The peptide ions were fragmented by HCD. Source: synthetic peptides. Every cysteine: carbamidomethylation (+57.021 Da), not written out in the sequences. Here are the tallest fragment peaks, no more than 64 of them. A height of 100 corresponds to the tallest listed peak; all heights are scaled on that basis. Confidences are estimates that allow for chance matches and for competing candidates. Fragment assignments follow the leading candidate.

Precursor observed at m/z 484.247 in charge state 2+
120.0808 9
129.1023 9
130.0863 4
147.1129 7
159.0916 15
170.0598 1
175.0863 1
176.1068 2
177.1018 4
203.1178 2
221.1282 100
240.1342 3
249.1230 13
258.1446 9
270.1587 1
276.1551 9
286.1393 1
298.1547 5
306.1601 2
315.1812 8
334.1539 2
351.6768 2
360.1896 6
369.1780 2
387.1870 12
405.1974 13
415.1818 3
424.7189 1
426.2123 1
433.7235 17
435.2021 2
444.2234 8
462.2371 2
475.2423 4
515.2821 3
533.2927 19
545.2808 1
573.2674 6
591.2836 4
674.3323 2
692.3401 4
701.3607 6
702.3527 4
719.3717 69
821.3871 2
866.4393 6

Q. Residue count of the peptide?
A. Residues: 7.

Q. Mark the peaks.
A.
221.1282 → a2
719.3717 → y5
533.2927 → y4
433.7235 → y6^2
159.0916 → imm(W)
249.1230 → b2
405.1974 → y3
387.1870 → y3-H2O
129.1023 → y1-H2O
276.1551 → y2
258.1446 → y2-H2O
120.0808 → imm(F)
444.2234 → int. WKE
315.1812 → int. WK
147.1129 → y1
866.4393 → y6
360.1896 → y5^2
701.3607 → y5-H2O
573.2674 → int. WKEE
692.3401 → b5
475.2423 → parent-H2O^2
130.0863 → y1-NH3
515.2821 → y4-H2O
334.1539 → int. FW
674.3323 → b5-H2O
435.2021 → b3
351.6768 → y5-NH3^2
821.3871 → b6
306.1601 → int. FW-CO
426.2123 → int. WKE-H2O
545.2808 → b4-H2O
424.7189 → y6-H2O^2

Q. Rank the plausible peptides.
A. {"TFWKEEK": "99%"}

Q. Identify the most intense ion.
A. m/z: 221.1282 | Ion: a2 | Description: the first 2 residues (TF), charge 1+, minus CO

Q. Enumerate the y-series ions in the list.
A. y1, y2, y3, y4, y5 and y6.

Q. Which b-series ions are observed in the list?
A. b2, b3, b5 and b6.